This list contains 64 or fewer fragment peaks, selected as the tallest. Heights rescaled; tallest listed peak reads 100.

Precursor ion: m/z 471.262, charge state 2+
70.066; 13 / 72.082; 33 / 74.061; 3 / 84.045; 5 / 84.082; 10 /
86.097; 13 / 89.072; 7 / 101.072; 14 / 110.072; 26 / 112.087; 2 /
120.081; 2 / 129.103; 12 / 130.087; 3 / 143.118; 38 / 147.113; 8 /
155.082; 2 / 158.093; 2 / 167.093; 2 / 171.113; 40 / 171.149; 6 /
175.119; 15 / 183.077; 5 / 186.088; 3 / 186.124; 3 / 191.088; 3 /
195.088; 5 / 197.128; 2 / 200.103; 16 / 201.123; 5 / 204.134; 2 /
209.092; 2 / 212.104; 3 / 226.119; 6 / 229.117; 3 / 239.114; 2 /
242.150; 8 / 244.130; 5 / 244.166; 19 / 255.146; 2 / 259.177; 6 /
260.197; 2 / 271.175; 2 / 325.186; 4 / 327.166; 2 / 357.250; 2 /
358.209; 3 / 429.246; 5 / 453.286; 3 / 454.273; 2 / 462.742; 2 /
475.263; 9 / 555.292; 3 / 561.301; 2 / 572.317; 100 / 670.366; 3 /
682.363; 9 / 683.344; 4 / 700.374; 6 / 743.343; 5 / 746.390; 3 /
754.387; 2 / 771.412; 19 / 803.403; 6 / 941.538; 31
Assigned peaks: 175.119 -> y1 +R | 475.263 -> y5 | 572.317 -> y6 +P | 700.374 -> y7 +Q | 771.412 -> y8 +A | 171.113 -> b2 +AV | 242.150 -> b3 +A | 158.093 -> y1-NH3 | 555.292 -> y6-NH3 | 682.363 -> y7-H2O | 683.344 -> y7-NH3 | 754.387 -> y8-NH3 | 143.118 -> a2 | 155.082 -> internal PG | 200.103 -> internal AQ | 212.104 -> internal PGG | 226.119 -> internal QP | 244.130 -> internal GSV | 70.066 -> imm. P | 72.082 -> imm. V | 84.045 -> imm. Q-NH3 | 101.072 -> imm. Q | 112.087 -> imm. R-NH3
Candidates:
1) AVAQPGGSVR	0.99
PTMs: none
Elemental formula: C39H68N14O13
Theoretical neutral mass: 940.5090 Da
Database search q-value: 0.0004
Protein's organism: Streptomyces rimosus
Precursor neutral mass: 940.509 Da
Order not shown by the fragments: A1-V2, G6-V9

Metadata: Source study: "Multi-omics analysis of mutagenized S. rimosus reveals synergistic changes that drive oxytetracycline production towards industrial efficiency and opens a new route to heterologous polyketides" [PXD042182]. Sample source (organism): Streptomyces rimosus subsp. rimosus. Experimental condition: material: cells. Digestion enzyme: trypsin. Acquisition instrument: Q Exactive HF. Fragments with a clear isotope pattern were recalculated as singly charged ions.